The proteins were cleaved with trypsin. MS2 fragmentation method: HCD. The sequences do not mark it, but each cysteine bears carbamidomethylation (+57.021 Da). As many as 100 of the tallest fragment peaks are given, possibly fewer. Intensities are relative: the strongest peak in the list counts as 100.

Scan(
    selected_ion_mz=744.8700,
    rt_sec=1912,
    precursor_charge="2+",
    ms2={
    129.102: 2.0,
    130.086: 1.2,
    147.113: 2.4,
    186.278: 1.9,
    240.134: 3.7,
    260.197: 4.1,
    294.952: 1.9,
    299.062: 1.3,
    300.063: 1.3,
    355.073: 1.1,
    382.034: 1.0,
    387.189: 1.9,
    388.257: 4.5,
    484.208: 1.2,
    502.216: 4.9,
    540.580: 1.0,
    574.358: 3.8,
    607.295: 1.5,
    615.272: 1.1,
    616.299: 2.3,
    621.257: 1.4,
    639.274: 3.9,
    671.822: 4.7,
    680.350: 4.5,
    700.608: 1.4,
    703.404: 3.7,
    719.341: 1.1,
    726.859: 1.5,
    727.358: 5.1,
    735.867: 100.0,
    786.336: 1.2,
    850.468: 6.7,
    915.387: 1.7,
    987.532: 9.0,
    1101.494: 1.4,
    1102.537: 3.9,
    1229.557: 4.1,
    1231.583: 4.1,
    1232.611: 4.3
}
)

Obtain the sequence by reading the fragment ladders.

The neutral mass is 1487.725 Da for the 2+ precursor at m/z 744.8700.

The y ladder begins at 19.018 (water plus a proton) and is read from the C-terminus:
y1 147.113: +128.095 = K
y2 260.197: +113.084 = L/I
y3 388.257: +128.060 = Q
y5 574.358: +186.101 = a gap (could be S + V, in either order)
y6 703.404: +129.046 = E
y7 850.468: +147.064 = F
y8 987.532: +137.064 = H
y10 1231.583: +244.051 = a gap (could be D + E, in either order)
MH+ minus the last y ion: 257.15 = a gap (could be E + K, or R + T, in either order)

Beginning at a proton (1.007), read the b ions from the N-terminus:
b 387.189: +386.182 = a stretch that the mass alone does not identify
b 502.216: +115.027 = D
b 639.274: +137.058 = H
b 786.336: +147.062 = F
b 915.387: +129.051 = E
b 1101.494: +186.107 = a gap (could be S + V, in either order)
b 1229.557: +128.063 = Q
Last b ion to MH+ minus water: 241.17 = a gap (could be K + L/I, in either order)

From b 387.189, y 1231.583 and the neutral mass: 129.03 = E

Result: <gap 257.15>EDHFE<gap 186.107>QLK, incomplete where a mass is shown. Any L could be I.

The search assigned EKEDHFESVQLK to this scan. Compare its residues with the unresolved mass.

257.15 Da is EK, whose residues add up to 257.138.
186.107 Da is SV, whose residues add up to 186.100.
The whole peptide comes to 1487.726 Da, against 1487.725 measured.

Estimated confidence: secure
Ion assignments:
129.102,y1-H2O
130.086,y1-NH3
147.113,y1
240.134,b2-H2O
260.197,y2
387.189,b3
388.257,y3
484.208,b4-H2O
502.216,b4
574.358,y5
607.295,y10-H2O^2
615.272,b10^2
616.299,y10^2
621.257,b5-H2O
639.274,b5
671.822,b11^2
680.350,y11^2
703.404,y6
735.867,precursor-H2O^2
786.336,b6
850.468,y7
915.387,b7
987.532,y8
1101.494,b9
1102.537,y9
1229.557,b10
1231.583,y10